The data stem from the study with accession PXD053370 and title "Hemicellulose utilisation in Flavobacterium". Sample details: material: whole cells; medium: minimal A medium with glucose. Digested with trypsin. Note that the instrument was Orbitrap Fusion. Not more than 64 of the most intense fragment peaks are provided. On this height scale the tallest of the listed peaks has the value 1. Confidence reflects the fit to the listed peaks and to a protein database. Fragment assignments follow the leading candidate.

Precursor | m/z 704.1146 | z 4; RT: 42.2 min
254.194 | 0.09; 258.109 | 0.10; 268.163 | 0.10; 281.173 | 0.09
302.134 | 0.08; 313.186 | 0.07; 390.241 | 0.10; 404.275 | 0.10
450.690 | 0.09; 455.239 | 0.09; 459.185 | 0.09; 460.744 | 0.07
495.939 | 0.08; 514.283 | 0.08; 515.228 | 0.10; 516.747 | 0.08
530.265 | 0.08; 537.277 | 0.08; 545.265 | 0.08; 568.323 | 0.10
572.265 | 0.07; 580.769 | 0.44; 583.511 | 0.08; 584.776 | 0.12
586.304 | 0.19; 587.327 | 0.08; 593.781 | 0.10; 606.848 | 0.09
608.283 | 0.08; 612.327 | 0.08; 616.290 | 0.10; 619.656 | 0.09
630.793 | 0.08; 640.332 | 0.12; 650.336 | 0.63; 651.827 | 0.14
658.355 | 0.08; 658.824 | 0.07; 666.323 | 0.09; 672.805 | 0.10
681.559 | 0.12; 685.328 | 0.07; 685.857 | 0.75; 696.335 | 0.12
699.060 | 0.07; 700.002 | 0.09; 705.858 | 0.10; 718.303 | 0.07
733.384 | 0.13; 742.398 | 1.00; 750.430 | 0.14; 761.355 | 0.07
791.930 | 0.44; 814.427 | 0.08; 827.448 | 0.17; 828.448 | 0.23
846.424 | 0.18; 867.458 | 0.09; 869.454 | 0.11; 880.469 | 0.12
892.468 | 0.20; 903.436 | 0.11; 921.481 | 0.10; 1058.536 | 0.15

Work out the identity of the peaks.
[(390.241, "y3"), (921.481, "y8"), (1058.536, "y9"), (586.304, "y10^2"), (650.336, "y12^2"), (685.857, "y13^2"), (742.398, "y14^2"), (791.930, "y15^2"), (827.448, "y16^2"), (455.239, "b4"), (568.323, "b5"), (846.424, "b7"), (903.436, "b8"), (580.769, "b10^2"), (616.290, "b11^2"), (733.384, "y14-H2O^2"), (572.265, "b10-NH3^2"), (869.454, "b17-H2O^2"), (258.109, "int QE"), (313.186, "int LAGA")]

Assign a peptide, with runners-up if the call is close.
GFLHLYN[Deamidated]GQEAVLAGALHAMDLTKDK
Estimated probability: 0.95

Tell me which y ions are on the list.
y3, y8, y9, y10, y12, y13, y14, y15 and y16.

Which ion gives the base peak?
m/z 742.398 is y14^2: the last 14 residues (LAGALHAMDLTKDK), charge 2+.